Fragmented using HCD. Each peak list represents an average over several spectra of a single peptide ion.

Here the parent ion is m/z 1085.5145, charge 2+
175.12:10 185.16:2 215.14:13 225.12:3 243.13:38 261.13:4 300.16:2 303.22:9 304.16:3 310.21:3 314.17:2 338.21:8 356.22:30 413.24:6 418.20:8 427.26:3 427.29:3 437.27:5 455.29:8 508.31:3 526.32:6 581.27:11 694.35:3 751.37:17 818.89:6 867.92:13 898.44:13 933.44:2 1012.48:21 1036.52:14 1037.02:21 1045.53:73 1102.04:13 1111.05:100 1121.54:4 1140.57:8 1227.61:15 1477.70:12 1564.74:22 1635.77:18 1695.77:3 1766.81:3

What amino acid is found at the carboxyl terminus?
That is arginine (R).

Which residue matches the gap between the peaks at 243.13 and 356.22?
The spacing of 113.09 matches leucine or isoleucine (L/I), whose residue mass is 113.08.

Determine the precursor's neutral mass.
By the relation M = (m/z − 1.00728) × 2, M is 2169.014 Da.

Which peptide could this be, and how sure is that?
ELIVAS[Phospho]SYSKNFGLYNER - probable

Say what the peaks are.
- b2, 243.13
- b3, 356.22
- y8, 1012.48
- precursor-98(2+) M+1, 1037.02
- y6, 751.37
- y10, 1227.61
- precursor-98(2+), 1036.52
- a2, 215.14
- y7, 898.44
- y12, 1477.70
- y4, 581.27
- y1, 175.12
- b4, 455.29
- y9, 1140.57
- b3-18, 338.21
- y3, 418.20
- b5, 526.32
- b4-18, 437.27
- y5, 694.35
- b5-18, 508.31
- y2, 304.16
- a4, 427.29
- b2-18, 225.12

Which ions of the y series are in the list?
y1, y2, y3, y4, y5, y6, y7, y8, y9, y10 and y12.

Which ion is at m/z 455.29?
Peak m/z 455.29 -> b4: the first 4 residues (ELIV), charge 1+.